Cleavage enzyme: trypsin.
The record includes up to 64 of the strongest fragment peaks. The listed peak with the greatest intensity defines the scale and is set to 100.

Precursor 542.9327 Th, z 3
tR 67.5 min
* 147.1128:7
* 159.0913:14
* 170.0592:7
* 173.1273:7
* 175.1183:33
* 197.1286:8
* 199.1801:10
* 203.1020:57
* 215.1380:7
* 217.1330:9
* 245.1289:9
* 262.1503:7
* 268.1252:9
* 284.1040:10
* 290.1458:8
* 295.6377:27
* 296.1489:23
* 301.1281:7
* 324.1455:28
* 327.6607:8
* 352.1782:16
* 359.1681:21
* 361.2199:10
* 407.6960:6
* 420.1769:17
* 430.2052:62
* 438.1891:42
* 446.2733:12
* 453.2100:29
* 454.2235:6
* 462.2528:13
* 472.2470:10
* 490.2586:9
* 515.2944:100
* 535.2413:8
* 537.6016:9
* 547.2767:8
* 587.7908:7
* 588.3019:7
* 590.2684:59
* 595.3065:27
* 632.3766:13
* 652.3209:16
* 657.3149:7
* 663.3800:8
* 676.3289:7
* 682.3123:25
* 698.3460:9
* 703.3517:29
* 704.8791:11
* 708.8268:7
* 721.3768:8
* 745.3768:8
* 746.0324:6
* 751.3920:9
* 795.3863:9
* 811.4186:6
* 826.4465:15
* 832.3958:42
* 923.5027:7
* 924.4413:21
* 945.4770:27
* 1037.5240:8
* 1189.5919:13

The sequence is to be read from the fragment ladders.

Converting the precursor at m/z 542.9327 (3+) to neutral mass gives 1625.776 Da.

y-ion ladder, read starting at the C-terminus, from H2O plus a proton (19.018):
y1 175.1183: +156.1005 = R
y2 290.1458: +115.0275 = D
y3 453.2100: +163.0642 = Y
y4 590.2684: +137.0584 = H
y5 703.3517: +113.0833 = L/I
y6 832.3958: +129.0441 = E
y7 945.4770: +113.0812 = L/I
y9 1189.5919: +244.1149 = possibly F + P, or L/I + M
Taking the last y ion from MH+ leaves 437.19 = a gap (residues unknown)

b ladder from the N-terminus, baseline proton = 1.007:
b2 324.1455: +323.1382 = possibly H + W
b3 438.1891: +114.0436 = N
b4 535.2413: +97.0522 = P
b5 682.3123: +147.0710 = F
b6 795.3863: +113.0740 = L/I
b7 924.4413: +129.0550 = E
b8 1037.5240: +113.0827 = L/I

From these steps alone: {323.1382}NPFLELHYDR. Any L could be I.

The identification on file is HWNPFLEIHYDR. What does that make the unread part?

HW weighs 323.138, for the gap of 323.1382.
The peptide's calculated mass is 1625.774 Da.

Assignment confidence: 99%
Peak annotations:
590.2684 → y_4
438.1891 → b_3
832.3958 → y_6
175.1183 → y_1
453.2100 → y_3
703.3517 → y_5
324.1455 → b_2
295.6377 → y_4^2+
945.4770 → y_7
595.3065 → y_9^2+
682.3123 → b_5
296.1489 → a_2
924.4413 → b_7
420.1769 → b_3-H2O
352.1782 → y_5^2+
652.3209 → y_10^2+
159.0913 → immonium W
1189.5919 → y_9
268.1252 → b_4^2+
245.1289 → PF internal
795.3863 → b_6
217.1330 → PF-CO internal
290.1458 → y_2
745.3768 → y_11^2+
1037.5240 → b_8
535.2413 → b_4
587.7908 → b_9^2+
301.1281 → WN internal
407.6960 → y_6-H2O^2+